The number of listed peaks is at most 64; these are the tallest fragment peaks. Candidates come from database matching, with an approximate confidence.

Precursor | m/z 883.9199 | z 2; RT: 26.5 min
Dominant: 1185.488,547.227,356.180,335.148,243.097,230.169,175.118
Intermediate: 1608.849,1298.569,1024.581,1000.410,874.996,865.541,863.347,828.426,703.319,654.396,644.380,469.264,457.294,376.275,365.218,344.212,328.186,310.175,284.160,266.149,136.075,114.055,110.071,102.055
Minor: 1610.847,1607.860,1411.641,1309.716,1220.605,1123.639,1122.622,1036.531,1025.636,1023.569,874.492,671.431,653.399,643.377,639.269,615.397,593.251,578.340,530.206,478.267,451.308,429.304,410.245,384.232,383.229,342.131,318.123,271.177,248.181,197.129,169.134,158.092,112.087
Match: [Acetyl]-AELLLGQHC[Carbamidomethyl]GVPDC[Carbamidomethyl]R (0.99)
PTMs: acetylation on the N-terminus, carbamidomethylation on C9 and carbamidomethylation on C14
Calculated mass: 1765.8240 Da
Backbone bonds with an ion: 11 of 14
Precursor neutral mass: 1765.825 Da
Order taken from the database: G6-Q7, G10-V11, P12-D13
Peak assignments: 102.055 E immonium; 110.071 H immonium; 112.087 R-NH3 immonium; 114.055 b1; 158.092 y1-NH3; 169.134 internal-VP-CO; 175.118 y1; 197.129 internal-VP; 243.097 b2; 318.123 y2-NH3; 328.186 a3; 335.148 y2; 356.180 b3; 469.264 b4; 530.206 y4-NH3; 547.227 y4; 593.251 y10++; 703.319 y6; 863.347 y7; 1000.410 y8; 1185.488 y10; 1220.605 b11; 1298.569 y11; 1411.641 y12

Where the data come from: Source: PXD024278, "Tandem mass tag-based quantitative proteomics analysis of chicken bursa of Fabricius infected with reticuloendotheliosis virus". Source species: Gallus gallus. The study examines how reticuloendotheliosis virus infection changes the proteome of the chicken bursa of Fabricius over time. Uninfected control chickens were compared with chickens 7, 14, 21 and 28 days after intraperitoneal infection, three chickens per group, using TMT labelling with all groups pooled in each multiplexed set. Sample conditions: strain: specific-pathogen-free chicken; material: bursa of Fabricius; fraction: 5. The protease used was trypsin. Instrument = Q Exactive Plus; fragmentation = HCD.